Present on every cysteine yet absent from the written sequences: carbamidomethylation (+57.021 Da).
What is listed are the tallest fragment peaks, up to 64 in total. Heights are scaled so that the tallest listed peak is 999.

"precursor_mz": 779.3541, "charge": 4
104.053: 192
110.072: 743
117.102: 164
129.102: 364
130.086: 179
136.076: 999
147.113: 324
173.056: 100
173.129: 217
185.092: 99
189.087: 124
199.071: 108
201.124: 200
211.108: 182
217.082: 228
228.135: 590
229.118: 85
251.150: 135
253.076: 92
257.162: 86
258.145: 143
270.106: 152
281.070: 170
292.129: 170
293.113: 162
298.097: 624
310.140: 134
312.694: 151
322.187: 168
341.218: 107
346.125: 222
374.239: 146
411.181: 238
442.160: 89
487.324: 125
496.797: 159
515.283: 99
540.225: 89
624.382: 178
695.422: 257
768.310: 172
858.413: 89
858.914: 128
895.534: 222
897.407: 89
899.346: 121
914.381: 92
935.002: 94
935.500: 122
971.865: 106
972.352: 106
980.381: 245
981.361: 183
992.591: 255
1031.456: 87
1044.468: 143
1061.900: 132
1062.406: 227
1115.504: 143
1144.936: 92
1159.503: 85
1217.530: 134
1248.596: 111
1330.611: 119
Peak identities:
y1 +K: 147.113
y3 +VQ: 374.239
y4 +L: 487.324
y5 +H: 624.382
y5++: 312.694
y6 +A: 695.422
y8 +SI: 895.534
y9 +P: 992.591
y9++: 496.797
b2 +CH: 298.097
b3 +L: 411.181
b4 +E: 540.225
b6 +NN: 768.310
b7 +M: 899.346
b8 +Y: 1062.406
b15++: 980.381
b16++ +Y: 1061.900
b22+++: 914.381
y1-H2O: 129.102
y1-NH3: 130.086
y2-H2O: 257.162
y2-NH3: 258.145
y14-NH3++: 858.914
b15-NH3++: 971.865
b18-H2O++: 1144.936
internal-SI-CO: 173.129
internal-PS: 185.092
internal-SI: 201.124
internal-VQ: 228.135
internal-HL: 251.150
internal-IAH: 322.187
internal-LVQ: 341.218
internal-YYD: 442.160
immonium M: 104.053
immonium H: 110.072
immonium Y: 136.076
Sequence: CHLENNMYTMSHYYDYPSIAHLVQK
ID confidence: 99%
PTMs: only the fixed ones; Monoisotopic mass: 3113.3834 Da; Explained intensity: 69%; Backbone bonds with an ion: 14 of 24; Neutral mass: 3113.387 Da

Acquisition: The sample analysed here came from Salmo salar. Sample conditions: material: blood serum. Digestion: trypsin. For these measurements the instrument was Q Exactive and fragmentation was done by HCD.